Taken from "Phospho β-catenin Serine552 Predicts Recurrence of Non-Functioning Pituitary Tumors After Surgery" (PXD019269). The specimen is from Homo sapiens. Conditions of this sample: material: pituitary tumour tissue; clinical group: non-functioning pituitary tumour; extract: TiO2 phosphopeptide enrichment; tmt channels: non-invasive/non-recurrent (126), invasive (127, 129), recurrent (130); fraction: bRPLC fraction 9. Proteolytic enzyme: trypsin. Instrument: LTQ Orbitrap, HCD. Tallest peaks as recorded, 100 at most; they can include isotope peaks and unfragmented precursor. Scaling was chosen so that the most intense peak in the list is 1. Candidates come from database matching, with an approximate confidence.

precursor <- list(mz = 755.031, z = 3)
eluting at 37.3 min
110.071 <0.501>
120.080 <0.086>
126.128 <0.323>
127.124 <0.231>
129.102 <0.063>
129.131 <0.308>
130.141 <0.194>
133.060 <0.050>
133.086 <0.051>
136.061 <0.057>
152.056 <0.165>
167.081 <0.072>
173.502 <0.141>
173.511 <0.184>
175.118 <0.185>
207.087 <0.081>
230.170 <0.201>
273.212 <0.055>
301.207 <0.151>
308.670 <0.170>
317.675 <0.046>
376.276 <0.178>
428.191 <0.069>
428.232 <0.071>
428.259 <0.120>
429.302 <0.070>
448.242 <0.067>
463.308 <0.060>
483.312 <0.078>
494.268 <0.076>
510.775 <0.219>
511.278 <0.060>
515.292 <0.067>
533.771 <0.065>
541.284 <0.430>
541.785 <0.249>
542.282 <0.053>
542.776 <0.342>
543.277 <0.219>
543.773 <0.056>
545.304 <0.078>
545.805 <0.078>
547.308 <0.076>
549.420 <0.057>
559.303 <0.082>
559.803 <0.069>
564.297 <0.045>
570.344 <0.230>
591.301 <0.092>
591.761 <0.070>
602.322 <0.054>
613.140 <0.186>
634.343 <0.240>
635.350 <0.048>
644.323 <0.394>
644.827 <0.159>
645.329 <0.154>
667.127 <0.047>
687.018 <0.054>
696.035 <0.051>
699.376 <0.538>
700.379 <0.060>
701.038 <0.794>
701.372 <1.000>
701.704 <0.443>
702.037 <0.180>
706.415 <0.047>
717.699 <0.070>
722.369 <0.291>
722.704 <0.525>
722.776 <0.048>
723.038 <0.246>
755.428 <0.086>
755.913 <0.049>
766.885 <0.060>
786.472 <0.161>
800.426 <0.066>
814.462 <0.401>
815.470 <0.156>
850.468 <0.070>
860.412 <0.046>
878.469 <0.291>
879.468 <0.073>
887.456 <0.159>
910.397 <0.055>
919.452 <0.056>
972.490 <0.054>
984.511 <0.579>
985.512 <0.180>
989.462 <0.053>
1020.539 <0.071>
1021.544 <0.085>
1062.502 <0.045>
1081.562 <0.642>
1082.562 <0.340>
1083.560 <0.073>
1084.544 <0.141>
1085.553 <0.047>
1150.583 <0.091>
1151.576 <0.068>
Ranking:
- (+229.16)-AM(+15.99)VSPFHS(+79.97)PPSTPSSPGVR - very strong, 99%
Bond coverage: 14 of 18
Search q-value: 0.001
Species: Homo sapiens
Order not fixed by the main ion series: P5-F6, H7-S8, P16-V18
Matched peaks:
110.071	imm(H)
120.080	imm(F)
126.128	reporter
127.124	reporter
129.131	reporter
130.141	reporter
175.118	y1
230.170	tag ion
273.212	a1
301.207	b1
428.259	y4
448.242	b2
483.312	b3-CH4SO
515.292	y5
541.284	y11^2
541.785	y11^2 isotope
542.282	y11^2 2nd isotope
542.776	b8-H3PO4^2
543.277	b8-H3PO4^2 isotope
543.773	b8-H3PO4^2 2nd isotope
547.308	b3
570.344	b4-CH4SO
591.301	b9-H3PO4^2
591.761	b8^2
602.322	y6
634.343	b4
635.350	b4 isotope
644.323	y13-H3PO4^2
644.827	y13-H3PO4^2 isotope
645.329	y13-H3PO4^2 2nd isotope
699.376	y7
700.379	y7 isotope
722.369	precursor-H3PO4^3
722.704	precursor-H3PO4^3 isotope
723.038	precursor-H3PO4^3 2nd isotope
800.426	y8
814.462	b6-CH4SO
815.470	b6-CH4SO isotope
850.468	a6
878.469	b6
879.468	b6 isotope
887.456	y9
984.511	y10
985.512	y10 isotope
1081.562	y11
1082.562	y11 isotope
1083.560	y11 2nd isotope
1084.544	b8-H3PO4
1085.553	b8-H3PO4 isotope
1150.583	y12-H3PO4
1151.576	y12-H3PO4 isotope